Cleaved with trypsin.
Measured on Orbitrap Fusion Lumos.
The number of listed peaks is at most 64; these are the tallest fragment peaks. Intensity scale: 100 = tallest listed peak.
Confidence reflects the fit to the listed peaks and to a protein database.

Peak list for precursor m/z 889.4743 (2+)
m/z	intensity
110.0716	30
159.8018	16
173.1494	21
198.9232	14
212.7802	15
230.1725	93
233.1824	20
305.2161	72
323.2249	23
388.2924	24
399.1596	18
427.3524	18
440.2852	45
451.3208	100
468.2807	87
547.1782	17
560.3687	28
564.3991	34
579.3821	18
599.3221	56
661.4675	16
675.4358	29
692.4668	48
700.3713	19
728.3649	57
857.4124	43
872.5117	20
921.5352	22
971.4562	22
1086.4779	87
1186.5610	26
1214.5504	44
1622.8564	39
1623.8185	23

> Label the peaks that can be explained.
* 451.32 = y1 +K(+304.21)
* 564.40 = y2 +L
* 692.47 = y3 +Q
* 921.54 = y5 +ND
* 468.28 = b1 +(+304.21)-Y
* 599.32 = b2 +M
* 728.36 = b3 +E
* 857.41 = b4 +E
* 971.46 = b5 +N
* 1086.48 = b6 +D
* 1214.55 = b7 +Q
* 675.44 = y3-NH3
* 440.29 = a1
* 700.37 = a3
* 305.22 = tag ion

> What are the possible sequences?
(+304.21)-YMEENDQLK(+304.21)
Estimated confidence: 99%

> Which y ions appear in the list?
y1, y2, y3 and y5.

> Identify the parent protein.
B-cell receptor-associated protein 31 (Bcap31, Q61335), residues 150 to 158.